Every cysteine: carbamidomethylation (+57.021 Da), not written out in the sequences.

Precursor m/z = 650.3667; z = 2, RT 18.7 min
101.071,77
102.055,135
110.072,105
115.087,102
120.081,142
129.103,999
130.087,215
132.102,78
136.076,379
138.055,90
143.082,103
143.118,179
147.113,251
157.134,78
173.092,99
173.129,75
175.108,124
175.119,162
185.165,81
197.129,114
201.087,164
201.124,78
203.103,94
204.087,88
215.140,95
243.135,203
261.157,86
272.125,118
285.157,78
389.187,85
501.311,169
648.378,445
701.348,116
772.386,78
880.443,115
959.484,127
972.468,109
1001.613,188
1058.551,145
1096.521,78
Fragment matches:
- 129.103: y1-H2O
- 130.087: y1-NH3
- 147.113: y1
- 261.157: y2
- 959.484: y9
- 1058.551: y10
Matches:
1. KIVADNGLDLNK, probability 90%
Theoretical neutral mass: 1298.7194 Da; Matched intensity: 29%; Bonds covered: 4 of 11; Measured neutral mass: 1298.719 Da; Stretches of unproven order: K1-I2, A4-L10

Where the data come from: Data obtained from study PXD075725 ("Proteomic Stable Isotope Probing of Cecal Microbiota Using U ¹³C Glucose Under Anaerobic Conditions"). The sample: organism: mouse cecal microbiota; treatment: 100% U-13C glucose labelling; medium: deoxygenated M9 medium with 0.3 g/L sodium thioglycolate; setting: anaerobic incubation. The peptides come from proteins digested with trypsin. The fragmentation method was HCD, and the measurements were made on Orbitrap Fusion Lumos.